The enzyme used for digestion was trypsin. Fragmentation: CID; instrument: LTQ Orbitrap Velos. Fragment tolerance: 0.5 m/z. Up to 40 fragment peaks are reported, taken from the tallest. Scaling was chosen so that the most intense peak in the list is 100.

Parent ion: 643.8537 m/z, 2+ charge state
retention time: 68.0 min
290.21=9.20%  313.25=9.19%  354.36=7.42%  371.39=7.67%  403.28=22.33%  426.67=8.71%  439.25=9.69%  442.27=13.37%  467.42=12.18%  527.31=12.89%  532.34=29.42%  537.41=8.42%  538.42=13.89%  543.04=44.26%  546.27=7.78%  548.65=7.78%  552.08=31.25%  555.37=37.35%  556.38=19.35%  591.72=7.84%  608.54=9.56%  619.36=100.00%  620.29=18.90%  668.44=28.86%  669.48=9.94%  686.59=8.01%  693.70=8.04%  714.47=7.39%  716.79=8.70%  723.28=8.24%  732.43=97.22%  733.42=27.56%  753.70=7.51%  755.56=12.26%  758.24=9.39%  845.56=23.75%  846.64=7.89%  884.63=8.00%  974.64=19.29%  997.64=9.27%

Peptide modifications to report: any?
No, none.

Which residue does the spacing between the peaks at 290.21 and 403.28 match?
The residue mass of leucine or isoleucine (L/I) is 113.08, which matches the gap of 113.07.

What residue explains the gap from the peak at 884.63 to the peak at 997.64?
Spacing 113.01 -> leucine or isoleucine (L/I), residue mass 113.08.

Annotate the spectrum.
m/z 290.21: y2
m/z 313.25: b3
m/z 403.28: y3
m/z 442.27: b4
m/z 532.34: y4
m/z 537.41: b5-H2O
m/z 538.42: b5-NH3
m/z 543.04: y9-H2O(2+)
m/z 552.08: y9(2+)
m/z 555.37: b5
m/z 608.54: y10(2+)
m/z 619.36: y5
m/z 620.29: y5 isotope
m/z 668.44: b6
m/z 669.48: b6 isotope
m/z 714.47: y6-H2O
m/z 732.43: y6
m/z 733.42: y6 isotope
m/z 755.56: b7
m/z 845.56: y7
m/z 846.64: y7 isotope
m/z 884.63: b8
m/z 974.64: y8
m/z 997.64: b9

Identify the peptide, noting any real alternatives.
ALQELISELDR (confidence 99%)

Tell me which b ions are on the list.
b3, b4, b5, b6, b7, b8 and b9.